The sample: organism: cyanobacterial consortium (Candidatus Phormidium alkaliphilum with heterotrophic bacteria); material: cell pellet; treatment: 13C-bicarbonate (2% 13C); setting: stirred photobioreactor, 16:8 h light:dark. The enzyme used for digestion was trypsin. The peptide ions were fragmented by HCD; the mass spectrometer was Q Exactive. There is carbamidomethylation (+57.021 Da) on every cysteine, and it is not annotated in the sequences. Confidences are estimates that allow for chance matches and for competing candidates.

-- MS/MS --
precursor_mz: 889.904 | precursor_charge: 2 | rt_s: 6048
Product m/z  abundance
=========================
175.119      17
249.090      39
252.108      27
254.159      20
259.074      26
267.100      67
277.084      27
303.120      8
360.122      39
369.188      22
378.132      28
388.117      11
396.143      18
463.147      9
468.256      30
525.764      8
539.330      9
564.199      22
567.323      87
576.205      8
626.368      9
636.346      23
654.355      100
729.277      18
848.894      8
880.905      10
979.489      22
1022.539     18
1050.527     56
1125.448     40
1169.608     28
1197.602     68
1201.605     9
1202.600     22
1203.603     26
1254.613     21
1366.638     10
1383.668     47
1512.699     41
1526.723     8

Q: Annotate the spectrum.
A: 654.355 (b6), 567.323 (b5), 1197.602 (b12), 267.100 (y2), 1050.527 (b11), 1383.668 (b14), 1512.699 (b15), 1125.448 (y11), 249.090 (y2-H2O), 468.256 (b4), 378.132 (y3-H2O), 1169.608 (a12), 277.084 (internal-EM[Oxidation]), 259.074 (internal-EM[Oxidation]-H2O), 636.346 (b6-H2O), 369.188 (b3), 564.199 (y5-H2O), 979.489 (b10), 1254.613 (b13), 254.159 (b2), 396.143 (y3), 1022.539 (a11), 729.277 (y6), 1366.638 (b14-NH3), 880.905 (prec-H2O++), 463.147 (internal-GEEM[Oxidation]), 539.330 (a5), 525.764 (b11++)

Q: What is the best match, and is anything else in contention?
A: {"RPDVVSPGGNAFGEEM[Oxidation]T": 0.99}

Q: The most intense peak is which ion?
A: That's b6 at m/z 654.355, in other words the first 6 residues (RPDVVS), charge 1+.

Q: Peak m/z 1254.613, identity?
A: The ion at m/z 1254.613 is b13, corresponding to the first 13 residues (RPDVVSPGGNAFG), charge 1+.

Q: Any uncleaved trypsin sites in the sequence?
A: The peptide contains none.

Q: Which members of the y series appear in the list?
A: y2, y3, y6 and y11.